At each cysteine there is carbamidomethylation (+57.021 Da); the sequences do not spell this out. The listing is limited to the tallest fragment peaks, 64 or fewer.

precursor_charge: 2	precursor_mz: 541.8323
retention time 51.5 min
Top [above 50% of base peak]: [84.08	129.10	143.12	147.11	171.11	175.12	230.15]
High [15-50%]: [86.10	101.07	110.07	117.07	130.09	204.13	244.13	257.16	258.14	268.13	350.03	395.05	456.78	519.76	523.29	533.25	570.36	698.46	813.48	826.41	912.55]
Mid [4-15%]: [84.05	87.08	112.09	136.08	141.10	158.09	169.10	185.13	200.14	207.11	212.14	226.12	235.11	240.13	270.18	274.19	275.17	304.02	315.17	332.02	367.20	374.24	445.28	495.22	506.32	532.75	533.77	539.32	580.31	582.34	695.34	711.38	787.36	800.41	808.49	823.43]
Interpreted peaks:
m/z 147.11: y(1)
m/z 275.17: y(2)
m/z 374.24: y(3)
m/z 570.36: y(5)
m/z 698.46: y(6)
m/z 813.48: y(7)
m/z 912.55: y(8)
m/z 456.78: y(8) 2+
m/z 506.32: y(9) 2+
m/z 171.11: b(2)
m/z 270.18: b(3)
m/z 808.49: b(8)
m/z 129.10: y(1)-H2O
m/z 130.09: y(1)-NH3
m/z 257.16: y(2)-H2O
m/z 258.14: y(2)-NH3
m/z 367.20: b(4)-H2O
m/z 143.12: a(2)
m/z 84.05: immonium Q-NH3
m/z 84.08: immonium K-NH3
m/z 101.07: immonium Q
Plausible peptides:
1. AVVDKPVVQK, 99%
Mods: none
Molecular formula: C49H87N13O14
Monoisotopic mass: 1081.6495 Da
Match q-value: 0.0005
Measured neutral mass: 1081.650 Da
Cleavage: one end was not made by the enzyme
Residues whose order the peaks leave open: P6-V7

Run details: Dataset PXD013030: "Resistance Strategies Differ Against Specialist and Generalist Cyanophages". Peptides were produced with trypsin as the protease. Instrument = Q Exactive; fragmentation = HCD.